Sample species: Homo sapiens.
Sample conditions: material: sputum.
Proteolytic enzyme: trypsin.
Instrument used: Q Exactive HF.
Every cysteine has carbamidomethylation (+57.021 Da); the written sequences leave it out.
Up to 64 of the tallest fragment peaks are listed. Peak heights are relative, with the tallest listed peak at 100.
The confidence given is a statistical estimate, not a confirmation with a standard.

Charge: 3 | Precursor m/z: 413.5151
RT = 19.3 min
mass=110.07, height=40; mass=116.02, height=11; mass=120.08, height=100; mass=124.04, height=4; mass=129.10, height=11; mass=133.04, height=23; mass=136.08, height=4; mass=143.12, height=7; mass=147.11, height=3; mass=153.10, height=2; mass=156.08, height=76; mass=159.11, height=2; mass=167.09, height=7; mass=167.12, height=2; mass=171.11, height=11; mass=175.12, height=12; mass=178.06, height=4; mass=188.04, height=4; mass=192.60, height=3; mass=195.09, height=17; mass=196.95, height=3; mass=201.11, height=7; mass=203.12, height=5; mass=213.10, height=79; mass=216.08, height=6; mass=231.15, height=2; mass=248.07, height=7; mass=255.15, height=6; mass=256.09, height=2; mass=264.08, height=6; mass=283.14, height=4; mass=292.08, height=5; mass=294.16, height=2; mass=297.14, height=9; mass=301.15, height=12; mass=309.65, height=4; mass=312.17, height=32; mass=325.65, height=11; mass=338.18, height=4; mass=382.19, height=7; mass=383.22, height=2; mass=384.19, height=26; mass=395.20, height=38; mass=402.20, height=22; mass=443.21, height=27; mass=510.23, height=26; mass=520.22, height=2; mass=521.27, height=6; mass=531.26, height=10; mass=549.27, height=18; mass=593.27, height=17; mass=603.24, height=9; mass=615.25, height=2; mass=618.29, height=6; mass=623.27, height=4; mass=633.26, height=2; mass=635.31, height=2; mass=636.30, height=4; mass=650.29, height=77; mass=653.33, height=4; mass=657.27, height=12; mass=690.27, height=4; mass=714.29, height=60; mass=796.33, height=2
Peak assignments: 156.08 is y1 +H, 213.10 is y2 +G, 312.17 is y3 +V, 443.21 is y4 +M, 603.24 is y5 +C, 690.27 is y6 +S, 301.15 is b3 +KGD, 402.20 is b4 +T, 549.27 is b5 +F, 636.30 is b6 +S, 796.33 is b7 +C, 195.09 is y2-H2O, 294.16 is y3-H2O, 283.14 is b3-H2O, 384.19 is b4-H2O, 192.60 is b4-H2O 2+, 531.26 is b5-H2O, 618.29 is b6-H2O, 309.65 is b6-H2O 2+, 521.27 is a5, 248.07 is SC internal, 264.08 is CM-CO internal, 292.08 is CM internal, 110.07 is Imm-H, 120.08 is Imm-F, 133.04 is Imm-C(cam)
Best candidate: KGDTFSCMVGH
Certainty: 99%
Mods: only the fixed ones
Calculated mass: 1237.5220 Da
Intensity explained: 58%
Cleavages seen: 8 of 10
Protein match: Immunoglobulin heavy constant alpha 1 (IGHA1, P01876)
Species: Homo sapiens
Specificity: one end was not made by the enzyme